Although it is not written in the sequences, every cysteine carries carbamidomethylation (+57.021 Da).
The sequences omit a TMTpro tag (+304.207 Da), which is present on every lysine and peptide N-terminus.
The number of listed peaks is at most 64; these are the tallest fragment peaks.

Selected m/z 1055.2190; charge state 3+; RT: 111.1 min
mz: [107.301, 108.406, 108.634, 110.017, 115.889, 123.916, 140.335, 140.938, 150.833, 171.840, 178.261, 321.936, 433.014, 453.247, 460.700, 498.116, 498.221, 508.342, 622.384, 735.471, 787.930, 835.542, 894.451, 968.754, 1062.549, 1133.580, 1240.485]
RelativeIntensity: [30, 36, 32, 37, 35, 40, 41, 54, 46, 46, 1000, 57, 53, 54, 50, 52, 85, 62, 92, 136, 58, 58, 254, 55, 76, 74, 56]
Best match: AQSSSEPAAEEYTLMSIDTIINGK (strong)
Mods: only the fixed ones
Formula: C124[13C]14H225N29[15N]4O48S
Cleavages seen: 6 of 23
Residues the ladder does not order: A1-E6, P7-A8, E10-I20, G23-K24
Peak assignments:
498.221 int. PAAEE
508.342 y2
622.384 y3
735.471 y4
894.451 b6
1062.549 b8
1133.580 b9

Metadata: This sample is of Mus musculus origin. The sample: material: heart. The proteins had been digested by trypsin. Instrument = Orbitrap Fusion Lumos; fragmentation = HCD.